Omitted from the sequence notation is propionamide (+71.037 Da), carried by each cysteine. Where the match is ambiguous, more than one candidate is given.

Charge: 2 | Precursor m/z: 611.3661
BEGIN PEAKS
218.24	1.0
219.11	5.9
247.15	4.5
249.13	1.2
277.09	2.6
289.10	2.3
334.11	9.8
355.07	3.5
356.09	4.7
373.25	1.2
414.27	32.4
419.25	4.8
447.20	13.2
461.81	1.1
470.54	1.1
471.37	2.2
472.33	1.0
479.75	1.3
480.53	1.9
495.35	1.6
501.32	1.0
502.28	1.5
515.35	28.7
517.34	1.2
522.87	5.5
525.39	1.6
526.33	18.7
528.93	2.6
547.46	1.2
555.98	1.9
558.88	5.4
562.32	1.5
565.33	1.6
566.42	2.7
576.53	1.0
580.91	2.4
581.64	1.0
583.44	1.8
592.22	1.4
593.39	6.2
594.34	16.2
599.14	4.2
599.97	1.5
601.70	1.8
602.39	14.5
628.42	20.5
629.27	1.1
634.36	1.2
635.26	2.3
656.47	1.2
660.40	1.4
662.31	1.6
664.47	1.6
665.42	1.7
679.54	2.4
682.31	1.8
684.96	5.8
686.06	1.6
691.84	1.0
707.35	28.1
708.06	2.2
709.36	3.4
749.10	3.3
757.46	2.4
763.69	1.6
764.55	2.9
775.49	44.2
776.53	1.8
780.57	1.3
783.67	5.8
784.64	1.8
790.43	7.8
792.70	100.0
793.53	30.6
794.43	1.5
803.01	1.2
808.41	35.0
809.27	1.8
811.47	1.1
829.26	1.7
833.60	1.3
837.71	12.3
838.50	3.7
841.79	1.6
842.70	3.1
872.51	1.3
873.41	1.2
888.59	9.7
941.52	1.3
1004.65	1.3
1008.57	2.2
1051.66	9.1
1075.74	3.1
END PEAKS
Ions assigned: [(334.11, "b3+"), (414.27, "y4+"), (419.25, "a4+"), (447.20, "b4+"), (515.35, "y5+"), (526.33, "y9++"), (566.42, "a5+"), (594.34, "b5+"), (602.39, "parent-H2O++"), (628.42, "y6+"), (629.27, "y6+ 13C"), (707.35, "b6+"), (757.46, "y7-H2O+"), (775.49, "y7+"), (776.53, "y7+ 13C"), (790.43, "b7-H2O+"), (808.41, "b7+"), (809.27, "b7+ 13C"), (888.59, "y8+"), (1051.66, "y9+"), (1075.74, "b10+")]
Sequences that fit: {"AVYLFLTPVAK": 0.99}
Molecular formula: C61H96N12O14; Matched intensity: 51%; Cleavages seen: 7 of 10; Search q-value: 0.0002

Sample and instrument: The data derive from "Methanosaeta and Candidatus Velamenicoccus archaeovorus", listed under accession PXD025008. Recorded for this sample: run type: fraction series; organism: Methanosaeta and Candidatus Velamenicoccus archaeovorus (enrichment culture); material: cells; medium: methanogenic medium with limonene as carbon source; extract: 10 000 S pellet (10kS cells); fraction: gel slice 02. Proteins were proteolysed with trypsin. Spectra from LTQ Orbitrap Velos, fragmentation method CID. Low-resolution MS/MS; allow 0.5 m/z on fragment masses.